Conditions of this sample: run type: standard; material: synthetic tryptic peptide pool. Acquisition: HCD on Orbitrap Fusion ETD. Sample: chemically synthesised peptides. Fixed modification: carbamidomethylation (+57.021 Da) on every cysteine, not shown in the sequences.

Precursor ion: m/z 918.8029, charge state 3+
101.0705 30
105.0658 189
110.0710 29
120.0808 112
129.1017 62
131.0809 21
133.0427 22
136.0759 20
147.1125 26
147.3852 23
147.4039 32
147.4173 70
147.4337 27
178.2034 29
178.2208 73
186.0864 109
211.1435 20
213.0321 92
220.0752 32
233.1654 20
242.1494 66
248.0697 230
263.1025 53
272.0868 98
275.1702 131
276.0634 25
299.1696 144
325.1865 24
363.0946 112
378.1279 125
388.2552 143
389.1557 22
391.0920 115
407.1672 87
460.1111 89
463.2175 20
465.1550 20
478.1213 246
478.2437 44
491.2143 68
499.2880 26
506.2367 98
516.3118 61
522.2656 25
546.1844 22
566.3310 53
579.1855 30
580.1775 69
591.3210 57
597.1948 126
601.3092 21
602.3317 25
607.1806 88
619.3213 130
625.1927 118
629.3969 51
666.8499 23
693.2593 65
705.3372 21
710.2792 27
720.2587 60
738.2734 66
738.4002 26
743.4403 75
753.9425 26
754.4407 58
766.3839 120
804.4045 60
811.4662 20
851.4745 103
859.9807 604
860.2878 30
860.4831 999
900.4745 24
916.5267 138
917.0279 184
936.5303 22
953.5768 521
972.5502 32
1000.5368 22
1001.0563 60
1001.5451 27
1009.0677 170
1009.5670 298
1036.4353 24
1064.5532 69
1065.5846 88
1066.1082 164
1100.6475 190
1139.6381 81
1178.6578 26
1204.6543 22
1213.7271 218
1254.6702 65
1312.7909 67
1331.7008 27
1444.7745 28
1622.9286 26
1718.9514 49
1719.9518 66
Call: SCDDFLGQLPN[Deamidated]GHVLFPLNLQLGAK
Estimated confidence: fairly confident, 95%
Modified residues: deamidation on N11 | Molecular formula: C124H192N32O37S | Calculated mass: 2753.3847 Da | Mass error: +0.8 ppm | Explained intensity: 75% | Backbone bonds with an ion: 19 of 24 | Observed mass: 2753.387 Da | Stretches of unproven order: S1-C2, G7-Q8, G12-H13, P17-L18, G23-A24
Fragment matches: 101.0705 Q immonium | 110.0710 H immonium | 120.0808 F immonium | 129.1017 y1-H2O+ | 133.0427 C(cam) immonium | 147.1125 y1+ | 186.0864 internal GQ | 211.1435 internal LP | 220.0752 a2+ | 242.1494 internal QL | 248.0697 b2+ | 263.1025 internal DF | 275.1702 y3+ | 276.0634 internal CD | 299.1696 internal LGQ | 325.1865 internal PLN | 363.0946 b3+ | 378.1279 internal DDF | 388.2552 y4+ | 391.0920 internal CDD | 407.1672 internal PN[Deamidated]GH | 460.1111 b4-H2O+ | 478.1213 b4+ | 491.2143 internal DDFL | 499.2880 y5-NH3+ | 506.2367 internal PN[Deamidated]GHV | 516.3118 y5+ | 566.3310 internal PLNLQ | 597.1948 a5+ | 607.1806 b5-H2O+ | 619.3213 internal PN[Deamidated]GHVL | 625.1927 b5+ | 629.3969 y6+ | 710.2792 a6+ | 720.2587 b6-H2O+ | 738.2734 b6+ | 743.4403 y7+ | 753.9425 y14++ | 811.4662 y15++ | 851.4745 y16-NH3++ | 859.9807 y16++ | 860.4831 y16++ M+1 | 916.5267 y17++ | 917.0279 y17++ M+1 | 953.5768 y9+ | 1000.5368 y19-NH3++ | 1009.0677 y19++ | 1009.5670 y19++ M+1 | 1036.4353 b9+ | 1100.6475 y10+ | 1213.7271 y11+ | 1312.7909 y12+ | 1718.9514 y16+ | 1719.9518 y16+ M+1